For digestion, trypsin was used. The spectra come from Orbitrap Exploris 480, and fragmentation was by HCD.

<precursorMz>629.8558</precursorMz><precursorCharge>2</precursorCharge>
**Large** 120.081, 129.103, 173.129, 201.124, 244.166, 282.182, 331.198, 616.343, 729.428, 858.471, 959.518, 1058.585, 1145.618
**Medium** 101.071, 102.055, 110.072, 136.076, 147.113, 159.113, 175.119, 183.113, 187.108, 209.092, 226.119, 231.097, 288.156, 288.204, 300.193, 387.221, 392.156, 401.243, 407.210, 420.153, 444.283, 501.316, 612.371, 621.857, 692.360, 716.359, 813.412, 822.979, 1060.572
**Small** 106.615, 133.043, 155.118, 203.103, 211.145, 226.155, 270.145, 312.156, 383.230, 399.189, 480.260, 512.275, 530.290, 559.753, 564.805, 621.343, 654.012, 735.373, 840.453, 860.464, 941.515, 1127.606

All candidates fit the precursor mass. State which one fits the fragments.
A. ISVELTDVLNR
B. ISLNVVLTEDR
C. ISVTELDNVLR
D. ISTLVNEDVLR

Answer: C, ISVTELDNVLR.

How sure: high, 99%
Matched peaks:
959.518  y8
201.124  b2
729.428  y6
858.471  y7
1145.618  y10
1058.585  y9
173.129  a2
616.343  y5
282.182  b3-H2O
501.316  y4
159.113  SV-CO internal
183.113  b2-H2O
175.119  y1
102.055  imm E
187.108  SV internal
231.097  TE internal
300.193  b3
288.204  y2
288.156  SVT internal
401.243  b4
383.230  b4-H2O
564.805  y10-NH3++
941.515  y8-H2O
270.145  SVT-H2O internal
1127.606  y10-H2O
480.260  y8++
203.103  TE-CO internal
512.275  b5-H2O
840.453  y7-H2O
621.343  precursor-NH3++